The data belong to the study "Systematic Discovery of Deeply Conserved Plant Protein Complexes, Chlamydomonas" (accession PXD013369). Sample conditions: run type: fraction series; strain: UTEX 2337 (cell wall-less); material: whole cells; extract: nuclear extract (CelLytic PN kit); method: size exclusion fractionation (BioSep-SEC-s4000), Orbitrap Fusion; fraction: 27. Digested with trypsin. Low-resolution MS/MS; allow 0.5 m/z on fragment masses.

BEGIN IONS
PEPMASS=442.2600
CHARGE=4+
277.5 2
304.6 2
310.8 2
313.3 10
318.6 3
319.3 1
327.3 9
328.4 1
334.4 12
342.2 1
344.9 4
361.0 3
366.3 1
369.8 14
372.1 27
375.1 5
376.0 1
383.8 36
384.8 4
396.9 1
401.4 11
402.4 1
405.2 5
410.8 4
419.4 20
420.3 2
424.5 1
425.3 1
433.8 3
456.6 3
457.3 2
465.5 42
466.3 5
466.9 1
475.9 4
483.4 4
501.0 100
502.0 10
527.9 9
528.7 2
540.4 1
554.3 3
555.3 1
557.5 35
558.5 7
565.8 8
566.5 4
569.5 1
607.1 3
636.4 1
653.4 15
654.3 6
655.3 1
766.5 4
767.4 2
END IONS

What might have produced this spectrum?
ANRPDVLAQLPFLRR [0.99]

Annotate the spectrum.
m/z 313.3: y2-H2O
m/z 327.3: b6 2+
m/z 334.4: y8 3+
m/z 372.1: y9 3+
m/z 383.8: b7 2+
m/z 401.4: y6 2+
m/z 419.4: b8 2+
m/z 465.5: y7 2+
m/z 483.4: b9 2+
m/z 501.0: y8 2+
m/z 527.9: y13 3+
m/z 554.3: b5
m/z 555.3: b5 iso1
m/z 557.5: y9 2+
m/z 607.1: y10 2+
m/z 653.4: b6
m/z 654.3: b6 iso1
m/z 766.5: b7
m/z 767.4: b7 iso1

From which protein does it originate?
Peptidase M11 gametolysin domain-containing protein (CHLRE_03g144564v5, A8J363), residues 352 to 366.

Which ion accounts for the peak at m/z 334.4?
That peak, m/z 334.4, is y8 3+: the last 8 residues (AQLPFLRR), charge 3+.

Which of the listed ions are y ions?
y6, y7, y8, y9, y10 and y13.